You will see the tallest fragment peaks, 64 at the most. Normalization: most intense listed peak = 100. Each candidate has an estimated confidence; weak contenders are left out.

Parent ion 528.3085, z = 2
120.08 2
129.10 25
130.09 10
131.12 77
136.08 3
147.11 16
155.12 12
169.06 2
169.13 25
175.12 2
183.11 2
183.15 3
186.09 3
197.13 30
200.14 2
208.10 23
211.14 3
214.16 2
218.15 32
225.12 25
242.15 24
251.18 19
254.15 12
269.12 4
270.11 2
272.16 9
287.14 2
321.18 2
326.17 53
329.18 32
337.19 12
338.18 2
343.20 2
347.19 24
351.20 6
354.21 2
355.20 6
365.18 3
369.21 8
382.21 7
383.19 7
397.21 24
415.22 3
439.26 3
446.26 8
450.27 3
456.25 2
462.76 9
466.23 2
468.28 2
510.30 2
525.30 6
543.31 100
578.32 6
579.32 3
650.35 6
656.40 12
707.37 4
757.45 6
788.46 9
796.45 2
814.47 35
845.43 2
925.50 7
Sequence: LQGTLPVEAK, probability 0.99
Explained intensity: 70% | Cleavages seen: 8 of 9 | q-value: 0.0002 | Observed mass: 1054.602 Da | Residues the ladder does not order: L1-Q2
Ion assignments: 543.31 (y5), 326.17 (PVE internal), 814.47 (y8), 329.18 (y3-H2O), 218.15 (y2), 197.13 (PV internal), 169.13 (PV-CO internal), 129.10 (y1-H2O), 225.12 (b2-NH3), 397.21 (PVEA internal), 347.19 (y3), 242.15 (b2), 147.11 (y1), 656.40 (y6), 130.09 (y1-NH3), 272.16 (y5²⁺), 462.76 (y9-H2O²⁺), 446.26 (y4), 369.21 (GTLP internal), 382.21 (b4-H2O), 383.19 (b4-NH3), 925.50 (y9-NH3), 525.30 (y5-H2O), 757.45 (y7), 269.12 (QGT-H2O internal), 186.09 (QG internal), 211.14 (LP internal), 439.26 (LPVE internal), 183.15 (LP-CO internal), 200.14 (y2-H2O), 796.45 (y8-H2O), 214.16 (a2), 287.14 (QGT internal)

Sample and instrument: The peptides come from proteins digested with trypsin. Spectrometer: Q Exactive.